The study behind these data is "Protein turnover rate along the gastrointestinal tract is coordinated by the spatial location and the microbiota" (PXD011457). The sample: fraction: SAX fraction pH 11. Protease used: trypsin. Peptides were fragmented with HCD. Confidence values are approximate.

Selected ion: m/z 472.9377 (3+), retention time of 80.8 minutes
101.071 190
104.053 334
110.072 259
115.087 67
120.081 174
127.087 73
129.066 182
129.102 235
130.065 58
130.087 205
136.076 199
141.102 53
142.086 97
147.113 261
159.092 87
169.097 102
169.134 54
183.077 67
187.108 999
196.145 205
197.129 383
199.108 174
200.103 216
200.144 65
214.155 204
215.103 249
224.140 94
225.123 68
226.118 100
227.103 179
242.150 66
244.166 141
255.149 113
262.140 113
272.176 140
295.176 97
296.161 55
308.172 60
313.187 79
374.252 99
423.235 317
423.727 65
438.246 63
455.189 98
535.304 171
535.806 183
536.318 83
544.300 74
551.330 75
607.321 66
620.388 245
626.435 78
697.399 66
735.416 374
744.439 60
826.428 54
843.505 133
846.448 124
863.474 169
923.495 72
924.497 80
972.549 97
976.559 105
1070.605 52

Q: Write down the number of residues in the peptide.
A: Peptide length = 12 residues.

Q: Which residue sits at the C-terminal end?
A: Lysine [K].

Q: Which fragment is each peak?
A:
a1: 101.071
immonium F: 120.081
y1-18: 129.102
y1-17: 130.087
y1: 147.113
a2: 214.155
b2-18: 224.140
b2-17: 225.123
b2: 242.150
b3-18: 295.176
b3-17: 296.161
b3: 313.187
y3: 374.252
b4-18: 423.235
y7-17^2+: 423.727
b5-18: 536.318
y9-17^2+: 544.300
y5: 620.388
y6: 735.416
y7-17: 846.448
y7: 863.474
y8: 976.559

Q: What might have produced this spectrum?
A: QIAQLQDFVRAK (0.99)

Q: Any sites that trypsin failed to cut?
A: missed=1; after R10.